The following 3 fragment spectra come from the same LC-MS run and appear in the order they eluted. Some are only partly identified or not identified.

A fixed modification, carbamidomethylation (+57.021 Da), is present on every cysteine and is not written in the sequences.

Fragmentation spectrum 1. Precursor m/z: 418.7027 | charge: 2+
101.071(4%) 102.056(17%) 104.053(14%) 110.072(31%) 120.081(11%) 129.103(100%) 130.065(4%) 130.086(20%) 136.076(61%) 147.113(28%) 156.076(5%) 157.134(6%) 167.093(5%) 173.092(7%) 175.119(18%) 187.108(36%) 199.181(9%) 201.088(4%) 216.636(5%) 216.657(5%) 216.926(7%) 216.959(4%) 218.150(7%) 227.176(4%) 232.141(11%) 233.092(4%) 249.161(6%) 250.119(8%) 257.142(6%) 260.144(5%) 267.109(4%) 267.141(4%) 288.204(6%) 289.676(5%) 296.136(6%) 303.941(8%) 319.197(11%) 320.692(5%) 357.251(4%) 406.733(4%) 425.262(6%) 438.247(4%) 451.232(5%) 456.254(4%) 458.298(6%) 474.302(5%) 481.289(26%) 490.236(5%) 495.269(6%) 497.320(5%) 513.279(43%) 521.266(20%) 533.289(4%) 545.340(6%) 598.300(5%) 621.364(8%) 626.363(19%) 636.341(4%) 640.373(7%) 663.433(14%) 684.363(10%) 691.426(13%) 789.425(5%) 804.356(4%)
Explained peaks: none
First choice: no peptide assigned

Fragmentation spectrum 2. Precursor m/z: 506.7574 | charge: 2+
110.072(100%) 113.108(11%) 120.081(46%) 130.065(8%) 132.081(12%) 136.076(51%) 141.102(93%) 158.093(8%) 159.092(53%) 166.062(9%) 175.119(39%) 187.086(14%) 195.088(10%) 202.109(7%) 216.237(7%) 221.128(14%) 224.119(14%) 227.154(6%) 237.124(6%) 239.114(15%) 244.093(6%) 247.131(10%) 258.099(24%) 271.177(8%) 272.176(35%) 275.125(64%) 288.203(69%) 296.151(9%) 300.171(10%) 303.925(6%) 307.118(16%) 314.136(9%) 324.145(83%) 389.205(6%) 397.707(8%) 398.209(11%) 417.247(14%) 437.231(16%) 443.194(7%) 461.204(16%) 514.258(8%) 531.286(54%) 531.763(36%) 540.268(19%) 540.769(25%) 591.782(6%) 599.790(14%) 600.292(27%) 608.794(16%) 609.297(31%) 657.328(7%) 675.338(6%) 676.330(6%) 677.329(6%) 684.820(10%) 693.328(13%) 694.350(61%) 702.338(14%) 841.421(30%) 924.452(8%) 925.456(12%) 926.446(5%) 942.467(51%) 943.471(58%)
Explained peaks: none
First choice: unassigned

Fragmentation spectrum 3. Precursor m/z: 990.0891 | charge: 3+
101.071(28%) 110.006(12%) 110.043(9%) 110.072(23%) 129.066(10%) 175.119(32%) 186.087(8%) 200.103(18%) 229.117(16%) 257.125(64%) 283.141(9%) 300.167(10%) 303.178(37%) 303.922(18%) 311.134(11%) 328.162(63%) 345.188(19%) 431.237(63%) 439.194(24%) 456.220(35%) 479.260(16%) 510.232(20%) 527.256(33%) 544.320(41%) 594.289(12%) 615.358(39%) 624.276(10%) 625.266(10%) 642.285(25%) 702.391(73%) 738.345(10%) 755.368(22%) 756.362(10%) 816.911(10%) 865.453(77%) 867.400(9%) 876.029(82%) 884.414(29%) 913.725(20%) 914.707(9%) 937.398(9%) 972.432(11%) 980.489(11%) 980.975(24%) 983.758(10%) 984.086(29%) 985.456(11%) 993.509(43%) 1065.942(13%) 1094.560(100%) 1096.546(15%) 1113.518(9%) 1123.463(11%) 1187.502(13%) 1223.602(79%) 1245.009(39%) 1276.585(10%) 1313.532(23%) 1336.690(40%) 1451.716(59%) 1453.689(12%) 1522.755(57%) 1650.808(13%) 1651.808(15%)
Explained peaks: none
First choice: unidentified
A peptide near this m/z would explain some peaks: AGQAQADLETQYSALQQR, charge 2, m/z 989.48; its peaks: b2 129.066, y1 175.119, b3 257.125, y2 303.178, b4 328.162, y3 431.237, b5 456.220, b6 527.256, y4 544.320, y5 615.358, b7 642.285, y6 702.391, b8 755.368, y7 865.453, b9 884.414, b10 985.456, y8 993.509, y9 1094.560, b11 1113.518, y10 1223.602, b12 1276.585, y11 1336.690, y12 1451.716, y13 1522.755, y14 1650.808

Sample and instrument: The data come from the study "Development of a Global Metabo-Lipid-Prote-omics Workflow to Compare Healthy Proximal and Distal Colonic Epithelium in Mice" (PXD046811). The origin of the sample is Mus musculus. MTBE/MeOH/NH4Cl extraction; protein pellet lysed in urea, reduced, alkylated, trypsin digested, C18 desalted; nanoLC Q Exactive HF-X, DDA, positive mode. Digest: trypsin. Recorded with HCD fragmentation (instrument: Q Exactive HF-X).